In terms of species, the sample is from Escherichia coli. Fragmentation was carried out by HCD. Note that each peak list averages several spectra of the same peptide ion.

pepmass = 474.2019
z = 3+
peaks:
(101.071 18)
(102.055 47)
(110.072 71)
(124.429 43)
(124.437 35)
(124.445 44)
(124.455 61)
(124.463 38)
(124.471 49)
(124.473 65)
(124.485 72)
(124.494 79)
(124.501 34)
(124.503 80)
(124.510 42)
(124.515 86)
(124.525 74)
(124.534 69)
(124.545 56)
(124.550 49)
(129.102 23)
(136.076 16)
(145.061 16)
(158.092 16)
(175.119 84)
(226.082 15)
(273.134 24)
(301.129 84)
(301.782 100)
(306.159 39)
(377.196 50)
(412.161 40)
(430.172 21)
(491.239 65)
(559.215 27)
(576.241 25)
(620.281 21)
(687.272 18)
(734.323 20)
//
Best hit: HYEEQNENAMR
Posterior probability: 0.99
PTMs: none
Chemical formula: C57H85N19O22S
Theoretical neutral mass: 1419.5837 Da
From protein: Probable cyclic di-GMP phosphodiesterase PdeK (pdeK, P37649)
Protein positions: 234-244
Organism: Escherichia coli
Order taken from the database: H1-Y2
Fragment annotation: y1 175.12, y2 306.16, y3 377.20, y4 491.24, y5 620.28, y6 734.32, b2 301.13, b3 430.17, b4 559.22, b5 687.27, y1-NH3 158.09, b3-H2O 412.16, a2 273.13, Imm-Q 101.07, Imm-E 102.06, Imm-H 110.07, Imm-Y 136.08